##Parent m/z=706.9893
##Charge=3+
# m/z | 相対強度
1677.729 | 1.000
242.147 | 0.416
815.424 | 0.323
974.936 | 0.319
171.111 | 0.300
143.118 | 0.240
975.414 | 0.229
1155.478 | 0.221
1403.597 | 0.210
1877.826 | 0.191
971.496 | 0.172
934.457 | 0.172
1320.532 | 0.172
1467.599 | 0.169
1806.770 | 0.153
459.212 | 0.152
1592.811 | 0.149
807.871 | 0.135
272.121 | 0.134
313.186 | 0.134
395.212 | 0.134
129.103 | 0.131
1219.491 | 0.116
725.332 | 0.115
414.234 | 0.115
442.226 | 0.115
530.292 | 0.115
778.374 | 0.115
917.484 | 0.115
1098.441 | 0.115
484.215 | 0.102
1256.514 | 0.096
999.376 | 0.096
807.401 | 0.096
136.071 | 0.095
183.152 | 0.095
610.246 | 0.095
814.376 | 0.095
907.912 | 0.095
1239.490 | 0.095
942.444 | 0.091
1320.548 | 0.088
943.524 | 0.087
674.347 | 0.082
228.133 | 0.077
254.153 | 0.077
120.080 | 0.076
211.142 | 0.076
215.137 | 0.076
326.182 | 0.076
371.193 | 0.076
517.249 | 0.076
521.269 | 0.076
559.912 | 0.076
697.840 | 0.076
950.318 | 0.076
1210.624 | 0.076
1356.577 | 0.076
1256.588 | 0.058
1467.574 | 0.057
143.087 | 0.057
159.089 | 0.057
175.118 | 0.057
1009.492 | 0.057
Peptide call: GIAAEPLFTGYC[+57.0215]NHEHRM[+15.9949] 98%
Chemical formula: C91H135N27O28S2; Explained intensity: 51%; Bonds covered: 9 of 17; Protein: Beta-hexosaminidase subunit beta (HEXB, Q29548); Stretches of unproven order: G1-I2, P6-L7, G10-Y11, C12-E15, H16-M18
Peak identities: 459.212 = y3+, 999.376 = y7+, 1219.491 = y9+, 610.246 = y9++, 1320.532 = y10+, 1467.599 = y11+, 1677.729 = y13+, 1806.770 = y14+, 1877.826 = y15+, 974.936 = y16++, 171.111 = b2+, 242.147 = b3+, 313.186 = b4+, 442.226 = b5+, 395.212 = y3-CH4SO+, 1155.478 = y9-CH4SO+, 1403.597 = y11-CH4SO+, 521.269 = b6-H2O+, 143.118 = a2+, 414.234 = a5+, 211.142 = internal-PL, 120.080 = imm(F)

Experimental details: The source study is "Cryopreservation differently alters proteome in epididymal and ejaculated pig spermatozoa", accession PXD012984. Sample organism: Sus scrofa domesticus. Sample conditions: material: spermatozoa. The enzyme used for digestion was trypsin. Note that the instrument was TripleTOF 5600.